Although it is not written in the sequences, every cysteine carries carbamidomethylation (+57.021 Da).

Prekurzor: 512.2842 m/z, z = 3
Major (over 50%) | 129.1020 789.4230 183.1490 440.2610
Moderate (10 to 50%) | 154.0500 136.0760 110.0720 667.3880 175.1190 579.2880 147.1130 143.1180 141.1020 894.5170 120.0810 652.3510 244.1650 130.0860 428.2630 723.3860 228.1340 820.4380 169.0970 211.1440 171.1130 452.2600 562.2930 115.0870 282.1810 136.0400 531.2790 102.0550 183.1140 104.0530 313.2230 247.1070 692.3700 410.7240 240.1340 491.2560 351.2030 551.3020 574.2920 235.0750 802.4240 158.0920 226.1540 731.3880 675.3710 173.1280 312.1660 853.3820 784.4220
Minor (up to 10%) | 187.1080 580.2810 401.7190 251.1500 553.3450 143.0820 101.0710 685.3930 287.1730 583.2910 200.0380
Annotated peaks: 147.1130 -> y1; 551.3020 -> y5; 652.3510 -> y6; 723.3860 -> y7; 820.4380 -> y8; 410.7240 -> y8^2; 129.1020 -> y1-18; 130.0860 -> y1-17; 802.4240 -> y8-18; 401.7190 -> y8-18^2; 685.3930 -> y14-18^2; 120.0810 -> imm. F
Putative peptide: FKPIASAPATTTTTK (confidence 90%)
Modified residues: none
Chemical formula: C69H115N17O22
Monoisotopic mass: 1533.8403 Da
Error: -6.2 ppm
Intensity explained: 23%
Cleavages seen: 5 of 14
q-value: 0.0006
Source protein: Protein FAF1 (NCU00151, Q7RXQ7)
Location: 75-89
Residues the ladder does not order: F1-A7

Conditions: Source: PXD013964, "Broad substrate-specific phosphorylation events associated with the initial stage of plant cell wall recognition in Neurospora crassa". The sample material stems from Neurospora crassa. Experimental condition: strain: FGSC 2489; genotype: wild type; medium: Vogel's salts, pre-grown on 2% sucrose; treatment: glucomannodextrins; dose: 2 mM; time: 2 minute. enzyme=trypsin. Spectra from Q Exactive.